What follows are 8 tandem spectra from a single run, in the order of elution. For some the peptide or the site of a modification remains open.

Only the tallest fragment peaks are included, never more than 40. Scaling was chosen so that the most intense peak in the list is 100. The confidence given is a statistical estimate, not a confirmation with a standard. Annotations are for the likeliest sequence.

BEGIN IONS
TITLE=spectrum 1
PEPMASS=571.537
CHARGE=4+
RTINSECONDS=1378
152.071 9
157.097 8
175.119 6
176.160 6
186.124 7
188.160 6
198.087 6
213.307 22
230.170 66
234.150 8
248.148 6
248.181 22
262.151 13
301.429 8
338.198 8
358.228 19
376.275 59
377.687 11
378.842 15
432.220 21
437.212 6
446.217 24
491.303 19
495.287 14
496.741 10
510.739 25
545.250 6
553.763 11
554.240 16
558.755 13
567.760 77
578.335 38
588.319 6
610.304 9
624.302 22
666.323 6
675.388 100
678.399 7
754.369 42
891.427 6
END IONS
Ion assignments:
  376.28 y1
  491.30 y2
  578.34 y3
  675.39 y4
  338.20 y4++
  358.23 b1
  495.29 b2
  248.15 b2++
  754.37 b5
  377.69 b5++
  891.43 b6
  446.22 b6++
  510.74 b7++
  567.76 b8++
  378.84 b8+++
  624.30 b9++
  437.21 b6-H2O++
  558.76 b8-H2O++
  230.17 intact tag
Rank 1: [+229.1629]-QHSGDHENLM[+15.9949]NVPSDK[+229.1629] with an M+1 precursor, good, 95%
Cleavages seen: 11 of 15; From protein: Phosphoprotein associated with glycosphingolipid-enriched microdomains 1 (Pag1, Q3U1F9); Residues: 50-65; Taxon: Mus musculus

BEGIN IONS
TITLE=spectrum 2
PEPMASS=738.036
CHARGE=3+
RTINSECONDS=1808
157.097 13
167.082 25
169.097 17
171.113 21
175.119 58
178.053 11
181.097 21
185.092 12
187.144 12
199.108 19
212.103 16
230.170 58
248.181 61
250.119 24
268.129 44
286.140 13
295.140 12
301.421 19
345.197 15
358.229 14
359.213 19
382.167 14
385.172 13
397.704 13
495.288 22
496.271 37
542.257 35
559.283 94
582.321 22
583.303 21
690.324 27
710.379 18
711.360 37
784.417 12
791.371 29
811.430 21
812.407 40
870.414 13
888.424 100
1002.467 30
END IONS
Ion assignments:
  175.12 y1
  559.28 y5
  690.32 y6
  791.37 y7
  888.42 y8
  1002.47 y9
  358.23 b1
  495.29 b2
  582.32 b3
  711.36 b4
  812.41 b5
  542.26 y5-NH3
  870.41 y8-H2O
  397.70 b5-H2O++
  784.42 a5
  157.10 int. PS-CO
  167.08 int. PS-H2O
  169.10 int. PA
  171.11 int. TP-CO
  181.10 int. TP-H2O
  185.09 int. PS
  199.11 int. TP
  212.10 int. NP
  268.13 int. TPS-H2O
  286.14 int. TPS
  385.17 int. PASE
  230.17 intact tag
Rank 1: [+229.1629]-QHSQ[+0.9840]TPSTLNPTMPASER, tentative, 60%; alternatively [+229.1629]-QHSQTPSTLNPTMPASER with an M+1 precursor, speculative, 25%; alternatively [+229.1629]-Q[+0.9840]HSQTPSTLNPTMPASER, speculative, 10%
From protein: Ras/Rap GTPase-activating protein SynGAP (Syngap1, F6SEU4); Residues: 1133-1150; Taxon: Mus musculus

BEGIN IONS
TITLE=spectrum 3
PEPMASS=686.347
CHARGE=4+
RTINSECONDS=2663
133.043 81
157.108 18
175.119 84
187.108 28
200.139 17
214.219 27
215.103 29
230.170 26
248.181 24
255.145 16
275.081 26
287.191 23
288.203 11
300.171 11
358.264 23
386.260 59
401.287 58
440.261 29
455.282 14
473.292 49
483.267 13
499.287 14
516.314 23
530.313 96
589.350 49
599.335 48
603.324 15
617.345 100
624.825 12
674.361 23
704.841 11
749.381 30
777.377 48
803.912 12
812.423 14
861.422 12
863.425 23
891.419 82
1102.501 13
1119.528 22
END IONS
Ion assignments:
  175.12 y1
  288.20 y2
  401.29 y3
  516.31 y4
  812.42 y14++
  287.19 b1
  386.26 b2
  473.29 b3
  530.31 b4
  617.35 b5
  777.38 b6
  891.42 b7
  1119.53 b9
  157.11 y1-H2O
  499.29 y4-NH3
  483.27 y8-NH3++
  624.83 y11-NH3++
  704.84 y12-NH3++
  803.91 y14-NH3++
  861.42 y15-NH3++
  455.28 b3-H2O
  599.34 b5-H2O
  1102.50 b9-NH3
  358.26 a2
  589.35 a5
  749.38 a6
  863.43 a7
  187.11 int. VS
  215.10 int. DV
  275.08 int. C[+57.0215]N
  133.04 immonium C(cam)
  230.17 intact tag
Rank 1: [+229.1629]-GVSGSC[+57.0215]NIDVVC[+57.0215]PEGD[-18.0106]GRRDIIR, tentative, 45%; alternatively [+229.1629]-GVSGSC[+57.0215]NIDVVC[+57.0215]PEGDGRRD[-18.0106]IIR, speculative, 30%; alternatively [+229.1629]-GVSGSC[+57.0215]NIDVVC[+57.0215]PE[-18.0106]GDGRRDIIR, speculative, 5%
From protein: Protease 1 (P15636); Residues: 206-228; Taxon: Achromobacter lyticus

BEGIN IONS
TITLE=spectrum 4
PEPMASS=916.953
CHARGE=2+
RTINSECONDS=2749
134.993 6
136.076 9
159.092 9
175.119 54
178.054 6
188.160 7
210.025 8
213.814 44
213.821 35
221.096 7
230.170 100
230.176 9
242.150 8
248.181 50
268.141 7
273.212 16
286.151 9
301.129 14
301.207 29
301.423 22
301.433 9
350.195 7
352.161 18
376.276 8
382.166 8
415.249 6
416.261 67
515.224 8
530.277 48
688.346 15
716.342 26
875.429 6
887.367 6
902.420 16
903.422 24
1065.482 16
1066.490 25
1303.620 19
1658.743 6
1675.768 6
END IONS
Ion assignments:
  175.12 y1
  416.26 y3
  301.21 b1
  415.25 b2
  530.28 b3
  716.34 b5
  902.42 b6
  1065.48 b7
  286.15 y2-NH3
  273.21 a1
  688.35 a5
  352.16 int. HVD
  515.22 int. YHVD
  136.08 immonium Y
  159.09 immonium W
  230.17 intact tag
  903.42 b6 iso1
  1066.49 b7 iso1
Rank 1: [+229.1629]-ANDGEWYHVDIQR with an M+1 precursor, firm, 99%
Cleavages seen: 8 of 12

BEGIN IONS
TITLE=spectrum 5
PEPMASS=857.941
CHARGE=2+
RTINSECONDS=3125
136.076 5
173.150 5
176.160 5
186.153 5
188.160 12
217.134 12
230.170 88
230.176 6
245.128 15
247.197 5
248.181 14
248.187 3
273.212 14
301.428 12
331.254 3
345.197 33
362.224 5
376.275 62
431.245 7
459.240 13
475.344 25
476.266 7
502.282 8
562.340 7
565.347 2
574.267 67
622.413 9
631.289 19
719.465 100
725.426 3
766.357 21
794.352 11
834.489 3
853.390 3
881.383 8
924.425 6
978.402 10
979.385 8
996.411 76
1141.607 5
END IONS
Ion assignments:
  376.28 y1
  475.34 y2
  622.41 y3
  719.47 y4
  834.49 y5
  1141.61 y8
  345.20 b1
  459.24 b2
  574.27 b3
  631.29 b4
  794.35 b5
  881.38 b6
  996.41 b7
  978.40 b7-H2O
  979.39 b7-NH3
  431.25 a2
  766.36 a5
  853.39 a6
  217.13 int. PF-CO
  245.13 int. PF
  136.08 immonium Y
  230.17 intact tag
Rank 1: [+229.1629]-DNN[+0.9840]GYSDPFVK[+229.1629], firm, 99%
Cleavages seen: 10 of 10; From protein: Protein piccolo (Pclo, Q9QYX7); Residues: 4651-4661; Taxon: Mus musculus

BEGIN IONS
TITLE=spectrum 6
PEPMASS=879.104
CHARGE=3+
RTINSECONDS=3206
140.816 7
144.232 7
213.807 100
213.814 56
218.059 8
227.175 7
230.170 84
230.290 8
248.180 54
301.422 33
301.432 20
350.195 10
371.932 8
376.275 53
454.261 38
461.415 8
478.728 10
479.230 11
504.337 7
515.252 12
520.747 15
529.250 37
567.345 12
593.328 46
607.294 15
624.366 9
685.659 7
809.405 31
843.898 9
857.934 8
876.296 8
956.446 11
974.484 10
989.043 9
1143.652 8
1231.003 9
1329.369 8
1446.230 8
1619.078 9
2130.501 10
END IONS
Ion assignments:
  376.28 y1
  593.33 y3
  809.41 y5
  454.26 b2
  567.35 b3
  624.37 b4
  956.45 b7
  478.73 b7++
  529.25 b8++
  607.29 b10++
  230.17 intact tag
  479.23 b7++ iso1
Rank 1: [+229.1629]-SHLGC[+57.0215]GDTVGLIEEQSEGC[+57.0215]K[+229.1629] with an M+1 precursor, good, 90%
Cleavages seen: 9 of 19; From protein: TBC1 domain family member 30 (Tbc1d30, Q69ZT9); Residues: 582-601; Taxon: Mus musculus

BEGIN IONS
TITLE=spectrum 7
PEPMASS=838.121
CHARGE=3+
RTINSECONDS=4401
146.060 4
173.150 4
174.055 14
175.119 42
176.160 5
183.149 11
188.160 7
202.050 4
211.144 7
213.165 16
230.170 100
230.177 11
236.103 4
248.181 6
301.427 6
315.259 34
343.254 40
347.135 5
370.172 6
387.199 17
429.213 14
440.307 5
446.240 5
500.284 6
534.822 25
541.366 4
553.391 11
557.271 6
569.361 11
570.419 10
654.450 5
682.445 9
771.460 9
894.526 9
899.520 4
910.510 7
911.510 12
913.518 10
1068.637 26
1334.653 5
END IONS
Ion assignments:
  175.12 y1
  387.20 y3
  500.28 y4
  1068.64 y7
  534.82 y7++
  343.25 b1
  440.31 b2
  553.39 b3
  771.46 b4
  899.52 b5
  370.17 y3-NH3
  315.26 a1
  183.15 int. PL-CO
  211.14 int. PL
  347.14 int. W[+31.9898]Q
  429.21 int. PLW[+31.9898]
  557.27 int. PLW[+31.9898]Q
  569.36 int. PNK[+229.1629]
  682.45 int. PNK[+229.1629]I
  894.53 int. PNK[+229.1629]IPD
  230.17 intact tag
Rank 1: [+229.1629]-LPLW[+31.9898]QQAC[+57.0215]ADPNK[+229.1629]IPDR, good, 90%
Cleavages seen: 9 of 16; From protein: BAR/IMD domain-containing adapter protein 2 (Baiap2, Q8BKX1); Residues: 223-239; Taxon: Mus musculus

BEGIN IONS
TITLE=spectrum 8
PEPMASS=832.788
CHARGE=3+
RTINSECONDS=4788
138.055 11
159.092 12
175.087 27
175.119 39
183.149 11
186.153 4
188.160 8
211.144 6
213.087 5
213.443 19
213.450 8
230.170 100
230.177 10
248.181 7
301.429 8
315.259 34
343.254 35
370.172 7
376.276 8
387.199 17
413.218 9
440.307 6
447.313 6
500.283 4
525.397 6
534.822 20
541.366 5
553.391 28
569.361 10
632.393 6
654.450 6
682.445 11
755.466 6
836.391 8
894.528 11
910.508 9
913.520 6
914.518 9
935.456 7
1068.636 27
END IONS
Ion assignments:
  175.12 y1
  387.20 y3
  500.28 y4
  1068.64 y7
  534.82 y7++
  343.25 b1
  440.31 b2
  553.39 b3
  755.47 b4
  370.17 y3-NH3
  315.26 a1
  525.40 a3
  183.15 int. PL-CO
  211.14 int. PL
  213.09 int. DP
  413.22 int. PLW[+15.9949]
  569.36 int. PNK[+229.1629]
  682.45 int. PNK[+229.1629]I
  894.53 int. PNK[+229.1629]IPD
  159.09 immonium W
  230.17 intact tag
Rank 1: [+229.1629]-LPLW[+15.9949]QQAC[+57.0215]ADPNK[+229.1629]IPDR, good, 90%
Cleavages seen: 8 of 16; From protein: BAR/IMD domain-containing adapter protein 2 (Baiap2, Q8BKX1); Residues: 223-239; Taxon: Mus musculus

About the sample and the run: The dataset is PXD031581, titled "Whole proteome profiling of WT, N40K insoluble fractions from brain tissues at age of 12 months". Sample organism: Mus musculus. Enzymatic digestion was performed using trypsin. The instrument was Q Exactive HF, and the fragmentation method was HCD.